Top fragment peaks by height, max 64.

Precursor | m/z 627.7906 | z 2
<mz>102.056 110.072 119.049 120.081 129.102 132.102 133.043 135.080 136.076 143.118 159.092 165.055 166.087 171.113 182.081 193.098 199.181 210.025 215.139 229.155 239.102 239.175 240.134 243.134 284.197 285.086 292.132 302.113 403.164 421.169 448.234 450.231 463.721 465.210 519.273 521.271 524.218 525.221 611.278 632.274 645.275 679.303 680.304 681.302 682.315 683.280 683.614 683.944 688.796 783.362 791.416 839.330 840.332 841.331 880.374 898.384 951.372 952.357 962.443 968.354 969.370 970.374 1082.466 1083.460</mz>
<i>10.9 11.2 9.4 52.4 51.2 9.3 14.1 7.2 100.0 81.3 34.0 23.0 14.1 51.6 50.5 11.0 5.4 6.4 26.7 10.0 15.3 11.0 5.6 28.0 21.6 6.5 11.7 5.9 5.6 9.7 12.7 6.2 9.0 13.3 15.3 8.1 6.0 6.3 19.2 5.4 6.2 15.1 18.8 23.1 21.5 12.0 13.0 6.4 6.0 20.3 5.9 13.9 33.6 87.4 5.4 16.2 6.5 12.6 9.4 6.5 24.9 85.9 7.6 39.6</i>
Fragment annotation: 182.081 y1 | 611.278 y5 | 682.315 y6 | 783.362 y7 | 898.384 y8 | 171.113 b2 | 880.374 y8-H2O | 143.118 a2 | 403.164 int(WDT) | 102.056 imm. E | 136.076 imm. Y | 159.092 imm. W
Proposed peptides: {"GIWDTAGSERY": "secure"}
Mods: none; Chemical formula: C55H79N15O19; Mass error: -0.8 ppm; Share of listed intensity explained: 32%; Cleavages seen: 6 of 10; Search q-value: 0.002; Protein: Ras-related protein Rab-24 (RAB24, Q969Q5); Neutral mass: 1253.567 Da
Probable co-eluting peptide: GLLEC[Carbamidomethyl]C[Carbamidomethyl]ARC[Carbamidomethyl]L/2 at m/z 626.29, with 132.102 y1 | 284.197 b3 | 292.132 y2 | 448.234 y3 | 519.273 y4 | 679.303 y5 | 839.330 y6

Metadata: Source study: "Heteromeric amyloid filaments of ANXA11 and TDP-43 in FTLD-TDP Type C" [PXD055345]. Sample source (organism): Homo sapiens. Sample details: material: prefrontal cortex, sarkosyl-insoluble filament extract; clinical group: FTLD-TDP type C; extract: sarkosyl-insoluble, chymotrypsin digest; fraction: 3. Enzymatic digestion was performed using chymotrypsin. Fragmentation by HCD; spectra measured on Q Exactive Plus.